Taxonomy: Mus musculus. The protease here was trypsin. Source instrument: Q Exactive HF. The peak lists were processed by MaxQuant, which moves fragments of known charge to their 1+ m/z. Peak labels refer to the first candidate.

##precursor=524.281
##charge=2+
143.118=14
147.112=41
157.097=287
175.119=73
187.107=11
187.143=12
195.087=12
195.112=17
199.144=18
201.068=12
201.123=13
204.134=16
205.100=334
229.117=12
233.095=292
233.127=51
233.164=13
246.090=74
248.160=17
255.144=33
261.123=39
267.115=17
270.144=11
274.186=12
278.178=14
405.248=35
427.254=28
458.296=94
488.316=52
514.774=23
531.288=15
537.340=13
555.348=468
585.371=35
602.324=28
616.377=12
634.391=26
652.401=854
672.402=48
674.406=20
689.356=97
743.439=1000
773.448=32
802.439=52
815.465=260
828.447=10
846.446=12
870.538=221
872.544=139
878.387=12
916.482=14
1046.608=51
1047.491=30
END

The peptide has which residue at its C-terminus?
Residue: lysine (K).

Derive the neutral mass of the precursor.
1046.547 Da, i.e. (m/z − 1.00728) × 2.

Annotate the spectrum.
147.11: y1, 248.16: y2, 458.30: y4, 555.35: y5, 278.18: y5++, 652.40: y6, 815.47: y7, 233.10: b2, 537.34: y5-H2O, 634.39: y6-H2O, 205.10: a2, 195.11: internal PP, 233.13: internal YP-CO, 261.12: internal YP, 405.25: internal PPPI

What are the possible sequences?
TMYPPPITK
Probability correct: 99%

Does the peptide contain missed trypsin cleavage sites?
Missed cleavages: none.

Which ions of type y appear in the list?
y1, y2, y4, y5, y6 and y7.

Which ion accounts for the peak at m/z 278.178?
That peak, m/z 278.178, is y5++: the last 5 residues (PPITK), charge 2+.